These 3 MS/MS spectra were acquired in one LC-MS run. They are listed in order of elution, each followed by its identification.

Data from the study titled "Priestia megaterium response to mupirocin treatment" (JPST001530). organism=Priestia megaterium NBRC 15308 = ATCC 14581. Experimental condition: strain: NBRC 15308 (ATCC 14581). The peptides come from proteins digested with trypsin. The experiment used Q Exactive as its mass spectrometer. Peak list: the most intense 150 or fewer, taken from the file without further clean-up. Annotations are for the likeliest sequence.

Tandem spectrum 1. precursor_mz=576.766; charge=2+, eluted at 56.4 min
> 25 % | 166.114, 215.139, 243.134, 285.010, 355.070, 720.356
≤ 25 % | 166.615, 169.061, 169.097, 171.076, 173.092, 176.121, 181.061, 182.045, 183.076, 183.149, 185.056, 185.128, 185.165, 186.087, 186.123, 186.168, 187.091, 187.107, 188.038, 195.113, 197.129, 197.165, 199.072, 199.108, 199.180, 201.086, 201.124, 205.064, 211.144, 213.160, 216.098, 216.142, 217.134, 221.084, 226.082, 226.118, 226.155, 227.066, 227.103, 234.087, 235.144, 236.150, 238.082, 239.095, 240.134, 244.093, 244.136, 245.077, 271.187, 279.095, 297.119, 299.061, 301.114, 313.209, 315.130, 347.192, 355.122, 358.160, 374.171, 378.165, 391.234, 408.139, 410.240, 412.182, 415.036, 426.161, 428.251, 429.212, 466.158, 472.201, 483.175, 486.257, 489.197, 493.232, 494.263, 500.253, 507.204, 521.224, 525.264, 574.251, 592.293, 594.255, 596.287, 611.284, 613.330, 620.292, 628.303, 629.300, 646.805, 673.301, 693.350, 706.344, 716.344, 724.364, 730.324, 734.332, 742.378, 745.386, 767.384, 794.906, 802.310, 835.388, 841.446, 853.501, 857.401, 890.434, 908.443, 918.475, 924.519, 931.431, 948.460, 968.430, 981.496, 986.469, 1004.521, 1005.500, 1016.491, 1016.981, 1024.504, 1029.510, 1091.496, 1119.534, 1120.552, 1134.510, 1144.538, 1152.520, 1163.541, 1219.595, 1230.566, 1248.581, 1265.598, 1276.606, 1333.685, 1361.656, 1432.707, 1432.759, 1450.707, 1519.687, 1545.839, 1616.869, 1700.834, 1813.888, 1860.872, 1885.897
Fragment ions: b2 205.064, y3 347.192, y4 494.263, y6 720.356, y7 835.388, y8-NH3 931.431, y8 948.460, p 1152.520
Rank 1: GM(+15.99)LDPEFAEK - fairly confident, 90%
Monoisotopic mass: 1151.5169 Da; Protein match: Translation initiation factor IF-2 (infB, A0A0B6AWK9); Location: 519-528

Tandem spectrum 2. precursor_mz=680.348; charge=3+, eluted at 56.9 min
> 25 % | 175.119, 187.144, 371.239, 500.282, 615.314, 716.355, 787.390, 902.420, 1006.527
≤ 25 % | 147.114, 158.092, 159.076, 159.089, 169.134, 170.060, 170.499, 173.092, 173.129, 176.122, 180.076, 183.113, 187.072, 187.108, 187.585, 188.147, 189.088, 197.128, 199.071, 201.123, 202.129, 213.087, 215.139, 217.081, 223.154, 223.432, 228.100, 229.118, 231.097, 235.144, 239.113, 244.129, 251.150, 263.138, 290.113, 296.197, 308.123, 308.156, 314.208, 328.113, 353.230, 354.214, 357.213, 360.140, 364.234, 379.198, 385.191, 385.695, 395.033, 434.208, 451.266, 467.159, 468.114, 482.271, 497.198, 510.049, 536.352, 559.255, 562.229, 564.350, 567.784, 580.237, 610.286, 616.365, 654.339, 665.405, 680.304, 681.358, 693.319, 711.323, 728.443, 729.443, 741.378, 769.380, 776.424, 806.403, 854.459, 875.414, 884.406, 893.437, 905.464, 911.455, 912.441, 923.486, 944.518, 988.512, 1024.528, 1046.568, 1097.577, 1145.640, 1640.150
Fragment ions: y1-NH3 158.092, int. DA-CO 159.076, int. PV-CO 169.134, int. AT 173.092, a2 173.129, y1 175.119, y1 isotope 176.122, b2-H2O 183.113, int. DA 187.072, int. TI-CO 187.144, int. TI-CO isotope 188.147, int. TD-CO 189.088, int. PV 197.128, int. TD-H2O 199.071, b2 201.123, b2 isotope 202.129, int. TE-H2O 213.087, int. TI 215.139, int. TD 217.081, int. IH-CO 223.154, int. ID 229.118, int. TE 231.097, int. HT 239.113, int. IH 251.150, b3-H2O 296.197, y5++ 308.156, b3 314.208, y3-H2O 353.230, y3-NH3 354.214, int. TEE 360.140, int. IIH 364.234, y3 371.239, y7-H2O++ 385.191, int. SIIH 451.266, y4-H2O 482.271, int. HTEE 497.198, y4 500.282, a5 536.352, b5 564.350, y5 615.314, b6 665.405, y6 716.355, y7-H2O 769.380, b7-H2O 776.424, y7 787.390, y8-H2O 884.406, y8 902.420, b8-H2O 905.464, y16-NH3++ 911.455, b8 923.486, b9-H2O 1006.527, b9 1024.528
Rank 1: ISIIHTEETIDATDEPVR - confident, 99%
Monoisotopic mass: 2038.0219 Da; Protein match: Phosphate acyltransferase (plsX, A0A0B6AN80); Location: 52-69

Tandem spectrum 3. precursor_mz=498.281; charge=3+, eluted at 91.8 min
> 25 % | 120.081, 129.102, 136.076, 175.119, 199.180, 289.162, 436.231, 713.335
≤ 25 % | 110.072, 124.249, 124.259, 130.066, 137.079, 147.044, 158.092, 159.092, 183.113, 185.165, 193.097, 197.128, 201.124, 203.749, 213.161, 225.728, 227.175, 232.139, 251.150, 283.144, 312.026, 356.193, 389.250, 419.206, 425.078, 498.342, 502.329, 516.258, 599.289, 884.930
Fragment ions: Imm-F 120.081, Imm-Y 136.076, Imm-Y isotope 137.079, y1-NH3 158.092, y1 175.119, int. LV-CO 185.165, a2 199.180, int. LV 213.161, b2 227.175, y2 232.139, y3 289.162, y4-NH3 419.206, y4 436.231, y5 599.289, y7 713.335
Rank 1: ILVLGAGGVGGYFGGR - fairly confident, 90%
Monoisotopic mass: 1491.8198 Da; Protein match: 2-dehydropantoate 2-reductase (BG04_4307, A0A0B6AL37); Location: 3-18